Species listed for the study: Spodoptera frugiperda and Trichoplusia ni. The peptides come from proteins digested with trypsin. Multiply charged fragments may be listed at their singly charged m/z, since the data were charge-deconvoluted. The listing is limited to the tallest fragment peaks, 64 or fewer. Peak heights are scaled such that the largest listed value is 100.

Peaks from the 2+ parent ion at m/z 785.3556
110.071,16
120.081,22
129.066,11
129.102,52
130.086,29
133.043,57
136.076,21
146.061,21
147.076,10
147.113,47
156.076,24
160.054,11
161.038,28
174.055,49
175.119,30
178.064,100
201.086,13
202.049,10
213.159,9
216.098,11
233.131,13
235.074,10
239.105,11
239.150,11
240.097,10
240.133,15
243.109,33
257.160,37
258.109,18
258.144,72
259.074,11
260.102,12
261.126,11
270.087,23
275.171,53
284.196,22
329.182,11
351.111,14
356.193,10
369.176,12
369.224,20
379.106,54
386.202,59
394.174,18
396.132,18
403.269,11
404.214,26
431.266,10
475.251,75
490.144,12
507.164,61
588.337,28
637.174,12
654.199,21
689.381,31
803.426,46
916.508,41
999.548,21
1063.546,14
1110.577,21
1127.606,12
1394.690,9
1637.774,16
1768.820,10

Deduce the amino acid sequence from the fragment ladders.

At charge 2+, a precursor m/z of 785.3556 gives a neutral mass of 1568.697 Da.

In the y series, reading runs from the C-terminus and begins at water plus a proton (19.018):
y1 147.113: +128.095 = K
y2 275.171: +128.058 = Q
y3 404.214: +129.043 = E
y4 475.251: +71.037 = A
y5 588.337: +113.086 = L/I
y6 689.381: +101.044 = T
y7 803.426: +114.045 = N
y8 916.508: +113.082 = L/I
y9 1063.546: +147.038 = M(+15.99)
End of the y ladder to MH+: 506.16 = a stretch of undetermined residues

For the b series, read from the N-terminus and start from a proton (1.007):
b? 379.106: +378.099 = a stretch of undetermined residues
b? 507.164: +128.058 = Q
b? 654.199: +147.035 = M(+15.99)

That gives <378.099>QM(+15.99)LNTLAEQK; these steps do not settle the rest. Read L as L or I.

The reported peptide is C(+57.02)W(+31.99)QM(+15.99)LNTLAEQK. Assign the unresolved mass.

378.099 Da is C(+57.02)W(+31.99), whose residues add up to 378.100.
Calculated mass 1568.696 Da; observed 1568.697 Da.

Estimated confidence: 0.90
Peaks accounted for:
129.102 y1-H2O+
130.086 y1-NH3+
133.043 a1+
147.113 y1+
201.086 internal AE
216.098 internal NT
233.131 internal M(+15.99)L-CO
240.097 internal EQ-H2O
257.160 y2-H2O+
258.109 internal EQ
258.144 y2-NH3+
261.126 internal M(+15.99)L
275.171 y2+
329.182 internal LNT
351.111 a2+
379.106 b2+
386.202 y3-H2O+
404.214 y3+
475.251 y4+
507.164 b3+
588.337 y5+
637.174 b4-NH3+
654.199 b4+
689.381 y6+
803.426 y7+
916.508 y8+
999.548 y9-CH4SO+
1063.546 y9+
1127.606 y10-CH4SO+